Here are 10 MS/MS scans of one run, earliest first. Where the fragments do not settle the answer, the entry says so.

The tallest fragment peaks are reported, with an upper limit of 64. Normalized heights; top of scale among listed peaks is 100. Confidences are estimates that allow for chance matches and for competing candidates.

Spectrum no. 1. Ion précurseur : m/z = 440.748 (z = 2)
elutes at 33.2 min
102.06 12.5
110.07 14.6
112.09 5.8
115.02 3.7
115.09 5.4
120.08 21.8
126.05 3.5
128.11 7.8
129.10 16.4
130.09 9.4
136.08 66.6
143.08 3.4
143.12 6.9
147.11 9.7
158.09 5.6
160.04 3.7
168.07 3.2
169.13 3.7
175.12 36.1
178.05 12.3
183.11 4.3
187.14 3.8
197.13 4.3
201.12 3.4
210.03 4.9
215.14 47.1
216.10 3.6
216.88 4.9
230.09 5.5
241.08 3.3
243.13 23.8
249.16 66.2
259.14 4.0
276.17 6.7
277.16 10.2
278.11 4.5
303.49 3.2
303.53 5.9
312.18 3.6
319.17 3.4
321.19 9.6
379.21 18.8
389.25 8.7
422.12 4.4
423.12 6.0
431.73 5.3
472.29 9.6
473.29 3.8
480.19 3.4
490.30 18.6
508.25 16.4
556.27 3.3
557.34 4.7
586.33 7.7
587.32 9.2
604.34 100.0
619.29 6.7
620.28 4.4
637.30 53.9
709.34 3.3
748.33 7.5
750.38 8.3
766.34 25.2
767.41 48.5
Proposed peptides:
#1 IYNTLTR (confidence 0.98)
Mods: none; Elemental formula: C39H65N11O12; Cleavages seen: 6 of 6; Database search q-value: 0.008; Precursor neutral mass: 879.481 Da
Labelled peaks: 175.12 y_1, 276.17 y_2, 389.25 y_3, 490.30 y_4, 604.34 y_5, 767.41 y_6, 277.16 b_2, 158.09 y_1-NH3, 472.29 y_4-H2O, 586.33 y_5-H2O, 750.38 y_6-NH3, 259.14 b_2-H2O, 587.32 b_5-H2O, 249.16 a_2, 187.14 int(TL-CO), 197.13 int(TL-H2O), 215.14 int(TL), 216.10 int(NT), 278.11 int(YN), 112.09 Imm-R-NH3, 136.08 Imm-Y

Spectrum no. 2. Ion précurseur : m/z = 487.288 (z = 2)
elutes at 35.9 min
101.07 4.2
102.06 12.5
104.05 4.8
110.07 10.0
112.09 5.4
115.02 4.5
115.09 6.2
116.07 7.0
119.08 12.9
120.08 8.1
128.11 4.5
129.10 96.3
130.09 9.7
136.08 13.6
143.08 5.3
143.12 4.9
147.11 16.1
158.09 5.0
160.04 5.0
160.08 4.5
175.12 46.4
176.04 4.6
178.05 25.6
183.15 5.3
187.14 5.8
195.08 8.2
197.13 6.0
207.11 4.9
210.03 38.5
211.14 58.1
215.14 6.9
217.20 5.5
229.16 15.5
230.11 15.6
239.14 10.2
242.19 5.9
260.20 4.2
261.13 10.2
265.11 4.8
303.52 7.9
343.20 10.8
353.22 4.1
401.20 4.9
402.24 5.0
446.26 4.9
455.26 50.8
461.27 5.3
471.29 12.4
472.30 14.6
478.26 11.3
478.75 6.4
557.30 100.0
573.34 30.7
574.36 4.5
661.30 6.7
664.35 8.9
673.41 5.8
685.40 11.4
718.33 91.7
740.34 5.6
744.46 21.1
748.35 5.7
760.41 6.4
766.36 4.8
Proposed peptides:
#1 TQAVINSIK (confidence 0.90)
Mods: none; Elemental formula: C42H76N12O14; Cleavages seen: 6 of 8; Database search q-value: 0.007; Precursor neutral mass: 972.561 Da
Labelled peaks: 147.11 y_1, 260.20 y_2, 461.27 y_4, 574.36 y_5, 673.41 y_6, 744.46 y_7, 230.11 b_2, 129.10 y_1-H2O, 130.09 y_1-NH3, 242.19 y_2-H2O, 101.07 Imm-Q

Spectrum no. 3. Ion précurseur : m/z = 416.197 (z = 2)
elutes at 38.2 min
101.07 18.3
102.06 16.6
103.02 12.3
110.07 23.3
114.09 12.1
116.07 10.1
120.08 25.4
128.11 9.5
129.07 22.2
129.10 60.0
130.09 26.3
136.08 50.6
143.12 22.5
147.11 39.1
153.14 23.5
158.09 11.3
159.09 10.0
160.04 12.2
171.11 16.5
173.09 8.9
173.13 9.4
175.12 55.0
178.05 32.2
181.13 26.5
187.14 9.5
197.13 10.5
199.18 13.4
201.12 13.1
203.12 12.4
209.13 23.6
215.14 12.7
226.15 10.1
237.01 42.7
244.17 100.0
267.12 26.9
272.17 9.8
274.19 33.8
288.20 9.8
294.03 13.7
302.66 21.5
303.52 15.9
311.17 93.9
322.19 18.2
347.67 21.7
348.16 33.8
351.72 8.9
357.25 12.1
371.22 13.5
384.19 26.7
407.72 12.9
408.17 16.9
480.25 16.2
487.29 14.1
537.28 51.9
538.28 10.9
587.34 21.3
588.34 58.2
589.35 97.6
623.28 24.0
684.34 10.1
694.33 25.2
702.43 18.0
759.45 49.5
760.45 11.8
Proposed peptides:
#1 M(ox)FGGFTR (confidence 0.80)
#2 other (confidence 0.20)
Precursor neutral mass: 830.379 Da
Labelled peaks: 175.12 y_1, 480.25 y_4, 537.28 y_5, 684.34 y_6, 158.09 y_1-NH3, 267.12 a_2, 384.19 parent-CH4SO^2, 120.08 Imm-F

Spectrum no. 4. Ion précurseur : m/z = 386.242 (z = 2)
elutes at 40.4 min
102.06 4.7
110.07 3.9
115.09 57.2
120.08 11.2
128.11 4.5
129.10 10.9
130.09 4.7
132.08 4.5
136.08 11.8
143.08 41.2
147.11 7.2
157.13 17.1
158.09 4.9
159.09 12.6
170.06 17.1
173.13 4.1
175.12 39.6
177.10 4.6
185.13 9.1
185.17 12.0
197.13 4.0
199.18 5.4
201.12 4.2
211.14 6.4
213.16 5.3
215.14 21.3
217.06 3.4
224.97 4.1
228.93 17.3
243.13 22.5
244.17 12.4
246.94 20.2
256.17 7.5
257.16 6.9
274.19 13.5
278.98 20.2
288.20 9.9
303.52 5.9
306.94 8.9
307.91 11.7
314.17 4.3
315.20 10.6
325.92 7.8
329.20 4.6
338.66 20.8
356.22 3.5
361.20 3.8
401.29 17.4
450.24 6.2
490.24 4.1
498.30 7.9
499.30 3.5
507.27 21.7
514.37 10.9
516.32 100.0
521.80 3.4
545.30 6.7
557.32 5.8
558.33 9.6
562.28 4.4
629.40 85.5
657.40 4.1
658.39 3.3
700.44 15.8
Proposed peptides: no reliable match
Precursor neutral mass: 770.469 Da

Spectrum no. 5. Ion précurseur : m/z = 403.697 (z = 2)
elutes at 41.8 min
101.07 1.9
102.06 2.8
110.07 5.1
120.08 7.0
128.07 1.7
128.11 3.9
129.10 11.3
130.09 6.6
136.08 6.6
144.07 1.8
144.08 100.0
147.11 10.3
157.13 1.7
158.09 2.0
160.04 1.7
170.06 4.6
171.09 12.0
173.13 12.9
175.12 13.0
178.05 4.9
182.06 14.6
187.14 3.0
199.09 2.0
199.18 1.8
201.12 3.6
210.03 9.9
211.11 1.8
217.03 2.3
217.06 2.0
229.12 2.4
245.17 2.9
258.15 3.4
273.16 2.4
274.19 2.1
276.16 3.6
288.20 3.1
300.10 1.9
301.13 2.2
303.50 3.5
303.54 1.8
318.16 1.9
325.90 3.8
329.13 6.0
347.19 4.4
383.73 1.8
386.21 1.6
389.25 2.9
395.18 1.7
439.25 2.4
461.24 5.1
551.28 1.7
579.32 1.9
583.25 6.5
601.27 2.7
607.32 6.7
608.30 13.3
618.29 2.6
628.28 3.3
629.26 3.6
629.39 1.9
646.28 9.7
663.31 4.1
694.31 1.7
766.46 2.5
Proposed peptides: not identified
Precursor neutral mass: 805.379 Da

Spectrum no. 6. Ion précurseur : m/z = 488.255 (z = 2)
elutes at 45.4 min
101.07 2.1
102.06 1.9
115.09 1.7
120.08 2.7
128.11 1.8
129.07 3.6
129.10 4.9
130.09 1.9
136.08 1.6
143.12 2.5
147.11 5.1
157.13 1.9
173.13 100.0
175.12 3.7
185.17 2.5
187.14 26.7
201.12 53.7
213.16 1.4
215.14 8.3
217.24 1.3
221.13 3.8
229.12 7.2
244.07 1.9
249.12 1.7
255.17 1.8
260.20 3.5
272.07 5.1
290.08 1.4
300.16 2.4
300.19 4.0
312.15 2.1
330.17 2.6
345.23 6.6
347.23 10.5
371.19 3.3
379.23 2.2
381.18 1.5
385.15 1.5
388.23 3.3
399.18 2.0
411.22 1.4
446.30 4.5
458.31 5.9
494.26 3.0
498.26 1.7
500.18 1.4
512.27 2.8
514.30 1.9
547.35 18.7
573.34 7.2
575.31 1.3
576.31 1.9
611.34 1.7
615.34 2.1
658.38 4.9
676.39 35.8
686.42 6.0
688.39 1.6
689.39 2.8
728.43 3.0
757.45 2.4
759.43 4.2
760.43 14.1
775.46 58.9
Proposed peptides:
#1 EC(cam)LDIGIR (confidence 0.85)
#2 other (confidence 0.15)
Mods: carbamidomethylation on C2; Elemental formula: C40H70N12O14S; Cleavages seen: 5 of 7; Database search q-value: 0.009; Precursor neutral mass: 974.495 Da
Labelled peaks: 175.12 y_1, 345.23 y_3, 458.31 y_4, 573.34 y_5, 686.42 y_6, 290.08 b_2, 272.07 b_2-H2O, 385.15 b_3-H2O, 500.18 b_4-H2O, 102.06 a_1

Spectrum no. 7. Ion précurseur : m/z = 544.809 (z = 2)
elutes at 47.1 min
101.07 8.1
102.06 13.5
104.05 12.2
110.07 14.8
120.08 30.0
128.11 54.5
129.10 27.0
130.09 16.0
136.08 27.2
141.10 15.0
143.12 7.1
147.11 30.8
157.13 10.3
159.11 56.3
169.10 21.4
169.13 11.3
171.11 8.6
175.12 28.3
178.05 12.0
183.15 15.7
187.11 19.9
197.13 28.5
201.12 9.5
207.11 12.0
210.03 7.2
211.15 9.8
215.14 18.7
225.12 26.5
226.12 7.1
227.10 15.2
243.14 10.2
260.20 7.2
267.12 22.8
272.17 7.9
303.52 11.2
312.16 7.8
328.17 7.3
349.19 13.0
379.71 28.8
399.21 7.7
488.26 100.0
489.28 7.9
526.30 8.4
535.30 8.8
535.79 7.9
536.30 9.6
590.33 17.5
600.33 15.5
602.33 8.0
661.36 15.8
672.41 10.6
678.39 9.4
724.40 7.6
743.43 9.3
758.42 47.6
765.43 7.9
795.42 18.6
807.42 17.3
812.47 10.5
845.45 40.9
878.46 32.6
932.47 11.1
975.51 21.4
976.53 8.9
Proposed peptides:
#1 IPAEAEFAIK (confidence 0.90)
Mods: none; Elemental formula: C51H81N11O15; Cleavages seen: 6 of 9; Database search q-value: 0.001; Precursor neutral mass: 1087.603 Da
Labelled peaks: 147.11 y_1, 260.20 y_2, 678.39 y_6, 807.42 y_7, 878.46 y_8, 975.51 y_9, 488.26 y_9^2, 211.15 b_2, 129.10 y_1-H2O, 130.09 y_1-NH3, 590.33 y_5-NH3, 661.36 y_6-NH3, 183.15 a_2, 535.79 parent-H2O^2, 536.30 parent-NH3^2, 102.06 Imm-E, 120.08 Imm-F

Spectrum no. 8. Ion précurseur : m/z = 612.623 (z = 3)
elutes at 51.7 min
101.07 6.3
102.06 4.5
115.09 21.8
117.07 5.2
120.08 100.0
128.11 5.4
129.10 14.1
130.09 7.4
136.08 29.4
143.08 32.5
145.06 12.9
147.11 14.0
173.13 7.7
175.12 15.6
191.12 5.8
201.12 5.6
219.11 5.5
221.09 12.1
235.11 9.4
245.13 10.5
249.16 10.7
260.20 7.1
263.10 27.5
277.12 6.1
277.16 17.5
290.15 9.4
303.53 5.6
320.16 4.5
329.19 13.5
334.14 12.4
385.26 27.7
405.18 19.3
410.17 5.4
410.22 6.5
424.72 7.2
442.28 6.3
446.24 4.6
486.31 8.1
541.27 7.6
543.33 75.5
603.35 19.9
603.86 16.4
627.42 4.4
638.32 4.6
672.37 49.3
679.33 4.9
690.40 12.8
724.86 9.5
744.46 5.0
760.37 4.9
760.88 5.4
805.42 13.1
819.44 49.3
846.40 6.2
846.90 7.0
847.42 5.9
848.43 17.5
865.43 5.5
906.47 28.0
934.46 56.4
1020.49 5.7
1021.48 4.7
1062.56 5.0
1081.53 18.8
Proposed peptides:
#1 SGGDADGLIAEM(ox)KEVGDR (confidence 0.70)
#2 other (confidence 0.30)
Precursor neutral mass: 1834.847 Da
Labelled peaks: 175.12 y_1, 290.15 y_2, 446.24 y_4, 724.86 y_13^2, 760.37 y_14^2, 846.40 y_16^2, 145.06 b_2, 117.07 a_2, 102.06 Imm-E, 760.88 y_14^2+i, 846.90 y_16^2+i
Looks chimeric with: AAFDFEGTPLR (2+, m/z 612.31): 143.08 b_2, 385.26 y_3, 405.18 b_4, 486.31 y_4, 543.33 y_5, 672.37 y_6, 819.44 y_7, 934.46 y_8, 1081.53 y_9

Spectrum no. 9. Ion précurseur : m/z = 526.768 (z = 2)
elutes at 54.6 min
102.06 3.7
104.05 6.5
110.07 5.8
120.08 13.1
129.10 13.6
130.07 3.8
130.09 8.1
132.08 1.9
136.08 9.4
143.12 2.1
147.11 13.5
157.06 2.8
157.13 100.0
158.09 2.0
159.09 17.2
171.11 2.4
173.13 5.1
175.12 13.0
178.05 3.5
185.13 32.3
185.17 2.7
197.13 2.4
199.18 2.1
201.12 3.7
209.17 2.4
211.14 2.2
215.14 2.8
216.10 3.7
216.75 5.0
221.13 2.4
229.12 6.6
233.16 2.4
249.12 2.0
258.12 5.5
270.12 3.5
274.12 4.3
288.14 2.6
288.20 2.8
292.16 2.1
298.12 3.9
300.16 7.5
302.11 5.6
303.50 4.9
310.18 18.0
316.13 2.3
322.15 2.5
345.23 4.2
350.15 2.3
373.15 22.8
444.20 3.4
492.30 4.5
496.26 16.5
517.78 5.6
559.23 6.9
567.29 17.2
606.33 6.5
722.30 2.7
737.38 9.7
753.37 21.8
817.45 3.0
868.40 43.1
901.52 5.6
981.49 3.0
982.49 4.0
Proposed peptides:
#1 ALDWAWYK (confidence 0.99)
Mods: none; Elemental formula: C53H69N11O12; Cleavages seen: 7 of 7; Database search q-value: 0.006; Precursor neutral mass: 1051.521 Da
Labelled peaks: 147.11 y_1, 310.18 y_2, 496.26 y_3, 567.29 y_4, 753.37 y_5, 868.40 y_6, 981.49 y_7, 185.13 b_2, 300.16 b_3, 129.10 y_1-H2O, 130.09 y_1-NH3, 292.16 y_2-H2O, 157.13 a_2, 201.12 int(LD-CO), 229.12 int(LD), 258.12 int(WA), 274.12 int(DW-CO), 302.11 int(DW), 322.15 int(WY-CO), 350.15 int(WY), 373.15 int(DWA), 559.23 int(DWAW), 136.08 Imm-Y, 159.09 Imm-W

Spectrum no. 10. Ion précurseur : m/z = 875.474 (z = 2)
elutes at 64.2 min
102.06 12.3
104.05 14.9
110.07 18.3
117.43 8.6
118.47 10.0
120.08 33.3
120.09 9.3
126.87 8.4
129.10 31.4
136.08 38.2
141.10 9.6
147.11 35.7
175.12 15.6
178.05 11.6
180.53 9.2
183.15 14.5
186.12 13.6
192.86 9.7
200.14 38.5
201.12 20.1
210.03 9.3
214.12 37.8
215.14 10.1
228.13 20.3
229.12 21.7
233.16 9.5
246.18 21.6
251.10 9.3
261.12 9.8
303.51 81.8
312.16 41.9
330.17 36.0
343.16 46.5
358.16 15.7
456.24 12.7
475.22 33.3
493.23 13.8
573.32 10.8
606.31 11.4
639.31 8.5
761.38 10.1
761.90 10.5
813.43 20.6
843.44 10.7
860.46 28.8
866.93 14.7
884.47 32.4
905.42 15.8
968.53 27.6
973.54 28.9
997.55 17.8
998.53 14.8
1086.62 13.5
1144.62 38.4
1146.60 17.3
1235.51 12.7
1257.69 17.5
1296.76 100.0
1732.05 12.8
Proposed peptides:
#1 DLTYLFIAHDLAMVK (confidence 0.99)
Mods: none; Elemental formula: C82H128N18O22S; Cleavages seen: 9 of 14; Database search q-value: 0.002; Precursor neutral mass: 1748.933 Da
Labelled peaks: 147.11 y_1, 246.18 y_2, 813.43 y_7, 884.47 y_8, 997.55 y_9, 1144.62 y_10, 1257.69 y_11, 229.12 b_2, 330.17 b_3, 493.23 b_4, 606.31 b_5, 129.10 y_1-H2O, 312.16 b_3-H2O, 475.22 b_4-H2O, 201.12 a_2, 104.05 Imm-M, 110.07 Imm-H, 120.08 Imm-F, 136.08 Imm-Y

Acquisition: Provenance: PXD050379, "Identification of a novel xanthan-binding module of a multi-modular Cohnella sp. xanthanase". organism=Cohnella sp. A xanthan-degrading Cohnella sp. isolate from spoiled food thickener was grown on LB, glucose mineral medium or xanthan mineral medium. Culture supernatant secretomes (three biological replicates per medium) were compared by label-free proteomics to find xanthan-induced enzymes, leading to the xanthanase CspXan9 and its novel CBM66 xanthan-binding module. Recorded for this sample: strain: 56 VKM B-36720; genome: JAZDQE000000000; material: culture supernatant (secretome); extract: in-gel tryptic digest. Protease: trypsin. The mass spectrometer used was Q Exactive HF, with HCD as the fragmentation method.